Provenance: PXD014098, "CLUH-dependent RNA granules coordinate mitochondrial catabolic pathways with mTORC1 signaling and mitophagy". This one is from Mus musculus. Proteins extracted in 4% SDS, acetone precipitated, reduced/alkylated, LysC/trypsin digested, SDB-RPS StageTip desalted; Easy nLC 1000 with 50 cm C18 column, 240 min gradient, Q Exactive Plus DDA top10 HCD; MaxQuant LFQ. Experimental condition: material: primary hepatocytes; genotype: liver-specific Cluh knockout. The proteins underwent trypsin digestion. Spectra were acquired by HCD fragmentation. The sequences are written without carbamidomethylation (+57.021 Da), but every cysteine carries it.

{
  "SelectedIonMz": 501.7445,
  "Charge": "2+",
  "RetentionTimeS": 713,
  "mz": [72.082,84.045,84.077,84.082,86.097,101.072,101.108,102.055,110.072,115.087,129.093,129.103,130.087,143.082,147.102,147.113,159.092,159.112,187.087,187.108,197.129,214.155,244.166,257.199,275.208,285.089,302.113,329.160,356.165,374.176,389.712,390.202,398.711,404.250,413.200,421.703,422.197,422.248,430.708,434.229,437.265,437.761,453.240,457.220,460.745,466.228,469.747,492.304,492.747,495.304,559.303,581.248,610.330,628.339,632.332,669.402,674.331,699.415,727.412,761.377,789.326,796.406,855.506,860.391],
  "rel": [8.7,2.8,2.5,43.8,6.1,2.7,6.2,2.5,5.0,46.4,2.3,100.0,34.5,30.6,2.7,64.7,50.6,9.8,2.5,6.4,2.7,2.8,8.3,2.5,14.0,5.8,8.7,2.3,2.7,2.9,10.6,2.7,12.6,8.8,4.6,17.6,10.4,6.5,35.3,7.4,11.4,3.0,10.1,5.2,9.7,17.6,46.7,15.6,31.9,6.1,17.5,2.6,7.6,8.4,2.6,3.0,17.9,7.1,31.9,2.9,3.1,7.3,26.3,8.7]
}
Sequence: AAWDHM(+15.99)KK
Chance of being right: 99%
Mods: oxidation on M6; Share of listed intensity explained: 70%; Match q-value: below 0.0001; From protein: Peroxisomal multifunctional enzyme type 2 (Hsd17b4, P51660); Residues: 133-140; Neutral mass: 1001.474 Da; Order not fixed by the main ion series: none
Peak identities: imm(K-NH3) 84.082, imm(K) 101.108, imm(H) 110.072, a2 115.087, y1-H2O 129.103, y1-NH3 130.087, b2 143.082, y1 147.113, imm(W) 159.092, y2-H2O 257.199, y2 275.208, internal WD 302.113, b3 329.160, y6-CH4SO++ 398.711, internal HM(+15.99)K 413.200, y6-H2O++ 421.703, y6-NH3++ 422.197, y3 422.248, y6++ 430.708, y7-CH4SO++ 434.229, y7-H2O++ 457.220, y7++ 466.228, p-CH4SO++ 469.747, y4-CH4SO 495.304, y4 559.303, b5 581.248, y5-CH4SO 610.330, y5 674.331, y6-CH4SO 796.406